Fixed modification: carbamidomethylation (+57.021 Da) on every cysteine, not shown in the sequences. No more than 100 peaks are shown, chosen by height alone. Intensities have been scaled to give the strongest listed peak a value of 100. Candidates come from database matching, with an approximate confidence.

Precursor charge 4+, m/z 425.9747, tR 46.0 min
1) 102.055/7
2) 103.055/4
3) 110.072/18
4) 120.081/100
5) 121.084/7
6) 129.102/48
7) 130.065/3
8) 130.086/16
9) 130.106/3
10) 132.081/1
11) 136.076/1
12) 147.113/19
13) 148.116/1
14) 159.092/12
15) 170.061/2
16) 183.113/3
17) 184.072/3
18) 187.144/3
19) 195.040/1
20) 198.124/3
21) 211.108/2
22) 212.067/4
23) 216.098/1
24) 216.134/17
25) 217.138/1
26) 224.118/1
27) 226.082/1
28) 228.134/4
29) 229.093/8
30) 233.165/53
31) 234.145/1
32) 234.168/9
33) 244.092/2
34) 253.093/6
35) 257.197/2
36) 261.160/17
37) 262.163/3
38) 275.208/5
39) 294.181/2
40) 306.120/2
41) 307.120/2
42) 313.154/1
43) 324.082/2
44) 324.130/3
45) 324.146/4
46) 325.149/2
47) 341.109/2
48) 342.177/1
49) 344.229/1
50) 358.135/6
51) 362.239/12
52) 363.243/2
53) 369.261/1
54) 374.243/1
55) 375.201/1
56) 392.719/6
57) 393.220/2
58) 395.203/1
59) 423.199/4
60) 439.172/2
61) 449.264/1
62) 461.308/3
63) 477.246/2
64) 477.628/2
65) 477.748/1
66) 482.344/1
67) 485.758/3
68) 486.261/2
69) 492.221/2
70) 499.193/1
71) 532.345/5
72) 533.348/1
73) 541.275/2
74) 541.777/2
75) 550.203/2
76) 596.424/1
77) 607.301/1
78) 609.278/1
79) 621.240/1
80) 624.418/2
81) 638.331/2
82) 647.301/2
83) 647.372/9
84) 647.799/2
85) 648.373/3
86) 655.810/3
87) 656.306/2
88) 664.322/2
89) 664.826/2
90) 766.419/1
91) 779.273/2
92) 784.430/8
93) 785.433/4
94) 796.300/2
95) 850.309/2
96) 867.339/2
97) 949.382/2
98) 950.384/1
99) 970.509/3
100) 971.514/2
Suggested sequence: LFINNEWHDAVSKK
Confidence in the match: 99%
Modifications: none
Monoisotopic mass: 1699.8682 Da
Matched intensity: 86%
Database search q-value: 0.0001
Source protein: Aldehyde dehydrogenase X, mitochondrial (Aldh1b1, Q9CZS1)
Residues: 41-54
Protein's organism: Mus musculus
Neutral mass: 1699.870 Da
What each peak is: immonium F = 120.081 | a2 = 233.165 | y1-H2O = 129.102 | y1 = 147.113 | immonium H = 110.072 | b2 = 261.160 | int. SK = 216.134 | y1-NH3 = 130.086 | immonium W = 159.092 | y3 = 362.239 | y6 = 647.372 | a2 M+1 = 234.168 | int. NN = 229.093 | y7 = 784.430 | immonium F M+1 = 121.084 | immonium E = 102.055 | int. HD = 253.093 | y7 2+ = 392.719 | int. NNE = 358.135 | y5 = 532.345 | y2 = 275.208 | int. HDAV = 423.199 | int. IN = 228.134 | int. WH = 324.146 | y7 M+1 = 785.433 | y8 2+ = 485.758 | y11-NH3 2+ = 655.810 | int. HDA = 324.130 | y4 = 461.308 | b2 M+1 = 262.163 | int. SK-H2O = 198.124 | y8 = 970.509 | y6 M+1 = 648.373 | y1-H2O M+1 = 130.106 | y11-NH3 2+ M+1 = 656.306 | int. WHD = 439.172 | y7 2+ M+1 = 393.220 | y11 2+ = 664.322 | int. NE = 244.092 | y8-NH3 2+ = 477.246 | y9-H2O 2+ M+1 = 541.777 | y8 M+1 = 971.514 | y3 M+1 = 363.243 | y11 2+ M+1 = 664.826 | y9-H2O 2+ = 541.275 | y2-H2O = 257.197 | int. WH M+1 = 325.149 | y8 2+ M+1 = 486.261 | int. INN = 342.177 | int. FIN = 375.201 | y7-H2O = 766.419 | y1 M+1 = 148.116 | int. SK M+1 = 217.138 | int. NE-H2O = 226.082 | y3-H2O = 344.229 | y10 2+ = 607.301 | y5 M+1 = 533.348 | y8-NH3 2+ M+1 = 477.748 | b3 = 374.243 | int. NE-CO = 216.098

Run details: Taxonomy: Mus musculus. Sample details: fraction: SAX fraction pH 3. Protein digestion was performed with trypsin. Fragmentation | HCD.